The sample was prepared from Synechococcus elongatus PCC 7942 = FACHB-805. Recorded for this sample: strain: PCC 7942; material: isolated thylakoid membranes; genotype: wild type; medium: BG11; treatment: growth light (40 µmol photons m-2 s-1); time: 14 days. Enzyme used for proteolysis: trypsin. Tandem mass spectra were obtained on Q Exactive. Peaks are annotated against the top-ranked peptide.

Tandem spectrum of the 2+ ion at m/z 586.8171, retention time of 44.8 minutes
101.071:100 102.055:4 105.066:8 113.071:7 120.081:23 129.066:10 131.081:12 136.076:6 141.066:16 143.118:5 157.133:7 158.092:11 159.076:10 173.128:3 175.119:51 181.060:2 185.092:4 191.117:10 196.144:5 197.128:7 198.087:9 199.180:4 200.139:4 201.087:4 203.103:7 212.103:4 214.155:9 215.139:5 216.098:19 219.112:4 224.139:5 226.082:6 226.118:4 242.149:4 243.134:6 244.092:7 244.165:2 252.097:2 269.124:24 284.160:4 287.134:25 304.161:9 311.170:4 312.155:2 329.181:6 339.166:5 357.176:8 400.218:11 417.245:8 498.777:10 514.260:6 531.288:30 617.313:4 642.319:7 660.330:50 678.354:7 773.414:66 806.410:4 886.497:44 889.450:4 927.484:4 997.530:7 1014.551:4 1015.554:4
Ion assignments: {"imm. Q": 101.07, "imm. E": 102.06, "a2": 131.08, "b2-H2O": 141.07, "y1-NH3": 158.09, "b2": 159.08, "y1": 175.12, "int SQ-H2O": 198.09, "int QL-CO": 214.16, "int LE-CO": 215.14, "int SQ": 216.10, "int EN-H2O": 226.08, "int QL": 242.15, "int LE": 243.13, "int EN": 244.09, "b3-H2O": 269.12, "b3": 287.13, "y2": 304.16, "int SQL-H2O": 311.17, "int SQL": 329.18, "int LEN-H2O": 339.17, "int LEN": 357.18, "b4": 400.22, "y3": 417.25, "y8-H2O 2+": 498.78, "y4-NH3": 514.26, "y4": 531.29, "y5-H2O": 642.32, "y5": 660.33, "y6": 773.41, "y7": 886.50, "y8-NH3": 997.53, "y8": 1014.55, "y8 iso1": 1015.55}
Peptide matches:
1. ASQLLENLER, 99%
Formula: C49H85N15O18
Theoretical neutral mass: 1171.6197 Da
Precursor mass error: -0.0 ppm
Explained intensity: 78%
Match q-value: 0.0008
Protein: Uncharacterized protein (Synpcc7942_0130, Q31S07)
Taxon: Synechococcus elongatus
Observed mass: 1171.620 Da
Termini: one end was not made by the enzyme
Order not fixed by the main ion series: A1-S2